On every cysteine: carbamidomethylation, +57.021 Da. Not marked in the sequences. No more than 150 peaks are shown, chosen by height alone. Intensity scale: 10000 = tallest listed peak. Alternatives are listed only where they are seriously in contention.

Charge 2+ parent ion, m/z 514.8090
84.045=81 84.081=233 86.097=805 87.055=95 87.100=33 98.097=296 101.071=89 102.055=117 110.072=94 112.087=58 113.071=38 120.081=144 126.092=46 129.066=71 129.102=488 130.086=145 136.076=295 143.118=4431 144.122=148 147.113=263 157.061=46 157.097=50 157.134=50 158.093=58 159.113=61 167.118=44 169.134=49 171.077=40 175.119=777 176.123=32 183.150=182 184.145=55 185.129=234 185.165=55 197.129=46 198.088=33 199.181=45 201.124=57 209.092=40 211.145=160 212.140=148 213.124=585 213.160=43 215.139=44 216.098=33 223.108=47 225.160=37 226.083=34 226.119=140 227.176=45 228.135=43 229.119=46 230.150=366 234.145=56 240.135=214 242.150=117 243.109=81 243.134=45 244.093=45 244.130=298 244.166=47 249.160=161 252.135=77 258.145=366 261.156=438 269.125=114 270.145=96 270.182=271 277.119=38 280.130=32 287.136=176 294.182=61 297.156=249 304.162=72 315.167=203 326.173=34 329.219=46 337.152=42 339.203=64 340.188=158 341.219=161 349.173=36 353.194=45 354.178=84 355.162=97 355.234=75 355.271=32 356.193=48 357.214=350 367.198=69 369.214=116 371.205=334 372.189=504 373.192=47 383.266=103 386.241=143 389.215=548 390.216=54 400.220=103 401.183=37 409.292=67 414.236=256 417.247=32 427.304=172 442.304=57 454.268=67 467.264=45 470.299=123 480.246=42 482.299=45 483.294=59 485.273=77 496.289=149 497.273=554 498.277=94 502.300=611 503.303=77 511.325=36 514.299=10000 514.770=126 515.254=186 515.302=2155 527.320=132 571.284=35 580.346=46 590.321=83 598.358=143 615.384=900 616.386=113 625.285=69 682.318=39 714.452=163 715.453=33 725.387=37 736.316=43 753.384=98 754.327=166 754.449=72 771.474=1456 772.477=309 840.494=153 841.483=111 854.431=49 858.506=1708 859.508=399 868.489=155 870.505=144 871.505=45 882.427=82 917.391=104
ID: (+42.01)-KDKLVDLR [99%]
Modified residues: acetylation on the N-terminus
Precursor error: +0.8 ppm
Share of listed intensity explained: 31%
Order not fixed by the main ion series: D2-K3, V5-L7
Fragment ions: 175.119 is y1 | 502.300 is y4 | 615.384 is y5 | 858.506 is y7 | 414.236 is b3 | 527.320 is b4 | 158.093 is y1-NH3 | 485.273 is y4-NH3 | 598.358 is y5-NH3 | 840.494 is y7-H2O | 841.483 is y7-NH3 | 143.118 is a1 | 258.145 is a2 | 386.241 is a3 | 185.165 is int. LV-CO | 201.124 is int. DL-CO | 213.160 is int. LV | 229.119 is int. DL | 244.130 is int. DK | 357.214 is int. DKL | 84.081 is immonium K-NH3 | 86.097 is immonium L/I | 112.087 is immonium R-NH3 | 87.100 is immonium L/I iso1 | 144.122 is a1 iso1 | 176.123 is y1 iso1 | 503.303 is y4 iso1 | 616.386 is y5 iso1 | 859.508 is y7 iso1

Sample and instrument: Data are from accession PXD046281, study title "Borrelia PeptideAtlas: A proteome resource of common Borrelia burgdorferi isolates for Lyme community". The biological source of the sample is Borreliella burgdorferi.